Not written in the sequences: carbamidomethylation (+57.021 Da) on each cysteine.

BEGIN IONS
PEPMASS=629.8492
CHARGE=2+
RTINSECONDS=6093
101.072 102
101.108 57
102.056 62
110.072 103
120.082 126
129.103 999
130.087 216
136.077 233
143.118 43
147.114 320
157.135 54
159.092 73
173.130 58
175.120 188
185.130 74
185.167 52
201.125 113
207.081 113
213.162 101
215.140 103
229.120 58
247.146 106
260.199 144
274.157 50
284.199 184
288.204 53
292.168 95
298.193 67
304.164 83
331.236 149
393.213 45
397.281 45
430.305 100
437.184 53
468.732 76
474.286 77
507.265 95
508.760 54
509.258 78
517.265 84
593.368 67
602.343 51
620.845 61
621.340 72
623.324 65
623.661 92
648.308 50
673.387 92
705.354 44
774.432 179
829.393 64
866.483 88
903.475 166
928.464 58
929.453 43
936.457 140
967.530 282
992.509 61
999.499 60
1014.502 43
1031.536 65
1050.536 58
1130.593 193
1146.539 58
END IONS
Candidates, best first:
#1 KYTSWYVALK, 0.99
Mods: none
Theoretical neutral mass: 1257.6758 Da
Error: +6.4 ppm
Share of listed intensity explained: 52%
Order taken from the database: S4-W5
Matched peaks: 129.103 -> y1-H2O, 147.114 -> y1, 967.530 -> y8, 136.077 -> imm Y, 130.087 -> y1-NH3, 1130.593 -> y9, 284.199 -> internal-VAL, 331.236 -> y3, 260.199 -> y2, 430.305 -> y4, 292.168 -> b2, 866.483 -> y7, 159.092 -> imm W, 621.340 -> precursor-NH3++, 593.368 -> y5, 829.393 -> b6, 620.845 -> precursor-H2O++, 999.499 -> b8, 928.464 -> b7, 101.108 -> a1, 437.184 -> internal-SWY, 274.157 -> b2-H2O, 393.213 -> b3

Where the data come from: Sample: Homo sapiens. Sample conditions: material: cell line; strain: IOSE397. Protease: trypsin. The data were collected using HCD fragmentation.